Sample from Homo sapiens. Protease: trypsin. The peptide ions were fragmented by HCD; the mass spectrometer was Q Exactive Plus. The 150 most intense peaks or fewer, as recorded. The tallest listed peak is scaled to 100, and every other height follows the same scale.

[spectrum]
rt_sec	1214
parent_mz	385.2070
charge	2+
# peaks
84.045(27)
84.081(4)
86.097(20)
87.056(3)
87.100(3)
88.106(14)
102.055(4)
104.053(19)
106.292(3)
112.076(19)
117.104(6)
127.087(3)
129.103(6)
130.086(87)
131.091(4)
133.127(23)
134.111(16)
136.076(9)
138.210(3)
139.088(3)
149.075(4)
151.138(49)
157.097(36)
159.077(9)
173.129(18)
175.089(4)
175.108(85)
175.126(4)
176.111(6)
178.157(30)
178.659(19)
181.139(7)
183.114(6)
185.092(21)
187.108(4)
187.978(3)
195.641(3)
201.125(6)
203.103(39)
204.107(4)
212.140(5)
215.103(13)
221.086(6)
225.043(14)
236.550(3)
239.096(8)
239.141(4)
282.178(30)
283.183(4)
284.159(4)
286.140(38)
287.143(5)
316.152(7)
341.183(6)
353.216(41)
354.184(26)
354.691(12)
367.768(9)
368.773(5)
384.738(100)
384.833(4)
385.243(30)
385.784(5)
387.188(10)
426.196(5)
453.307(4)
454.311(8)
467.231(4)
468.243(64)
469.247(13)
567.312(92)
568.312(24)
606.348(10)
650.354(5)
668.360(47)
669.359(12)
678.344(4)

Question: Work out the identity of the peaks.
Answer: y(1) +K(+4) at 151.14 | y(2) +M at 282.18 | y(3) +A at 353.22 | y(4) +D at 468.24 | y(5) +V at 567.31 | y(5) 2+ at 284.16 | y(6) +T at 668.36 | b(2) +TT at 203.10 | y(1)-H2O at 133.13 | y(1)-NH3 at 134.11 | y(6)-H2O at 650.35 | b(2)-H2O at 185.09 | a(2) at 175.11 | internal TV-CO at 173.13 | internal TV-H2O at 183.11 | internal VD-CO at 187.11 | internal TV at 201.13 | internal VD at 215.10 | internal VDA at 286.14 | internal TVD at 316.15 | internal TVDA at 387.19 | immonium M at 104.05 | a(2) 13C at 176.11 | b(2) 13C at 204.11 | y(2) 13C at 283.18 | internal VDA 13C at 287.14 | y(4) 13C at 469.25 | y(5) 13C at 568.31 | y(6) 13C at 669.36

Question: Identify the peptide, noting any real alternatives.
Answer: TTVDAMK(+4) [99%]

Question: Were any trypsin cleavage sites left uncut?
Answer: None.

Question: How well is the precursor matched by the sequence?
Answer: m/z (calc) = 385.2068; error = +0.6 ppm.

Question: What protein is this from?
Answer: Charged multivesicular body protein 5 (CHMP5, Q9NZZ3), residues 104 to 110.